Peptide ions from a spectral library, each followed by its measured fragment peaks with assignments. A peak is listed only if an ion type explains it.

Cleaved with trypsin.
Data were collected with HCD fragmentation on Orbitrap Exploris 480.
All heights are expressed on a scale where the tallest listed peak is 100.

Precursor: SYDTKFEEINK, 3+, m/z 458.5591
102.055: 3.7 = immonium E
120.081: 8.0 = immonium F
129.103: 53.7 = y1-H2O
130.087: 4.4 = y1-NH3
136.076: 23.8 = immonium Y
147.113: 10.7 = y1
189.087: 4.1 = int. DT-CO
212.140: 1.6 = int. TK-H2O
217.081: 2.6 = int. DT
223.108: 100.0 = a2
230.151: 4.6 = int. TK
243.145: 1.3 = y2-H2O
244.129: 4.0 = y2-NH3
251.103: 7.7 = b2
261.156: 12.7 = y2
277.120: 1.3 = int. FE
279.097: 2.9 = int. YD
327.167: 1.9 = int. DTK-H2O
345.178: 1.6 = int. DTK
366.132: 1.4 = b3
374.244: 3.4 = y3
406.164: 2.7 = int. FEE
445.736: 2.3 = y7-NH3^2+
454.248: 10.8 = y7^2+
492.247: 2.4 = int. DTKF
495.768: 1.5 = y8-H2O^2+
496.260: 1.9 = y8-NH3^2+
503.282: 4.9 = y4
504.773: 18.8 = y8^2+
519.246: 1.3 = int. FEEI
553.280: 3.5 = y9-H2O^2+
562.286: 29.7 = y9^2+
632.326: 8.7 = y5
635.308: 1.8 = y10-NH3^2+
643.820: 6.4 = y10^2+
761.390: 1.4 = y6-H2O
779.395: 25.3 = y6
907.489: 4.6 = y7
ID confidence: confident, 99%

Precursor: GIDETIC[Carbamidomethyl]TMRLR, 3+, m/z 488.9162
102.055: 3.1 = immonium E
143.118: 75.3 = a2
171.113: 17.6 = b2
175.119: 14.1 = y1
197.128: 2.8 = int. TI-H2O
215.139: 5.1 = int. TI
217.083: 2.5 = int. DE-CO
245.077: 4.0 = int. DE
286.138: 2.8 = b3
288.204: 3.9 = y2
328.115: 2.0 = int. DET-H2O
346.126: 3.1 = int. DET
418.716: 3.1 = y6^2+
475.257: 6.1 = y7^2+
482.909: 2.2 = precursor-H2O^3+
525.781: 19.6 = y8^2+
581.293: 7.8 = y9-H2O^2+
590.303: 25.5 = y9^2+
638.812: 7.1 = y10-H2O^2+
647.817: 100.0 = y10^2+
819.395: 7.2 = y6-NH3
ID confidence: confident, 99%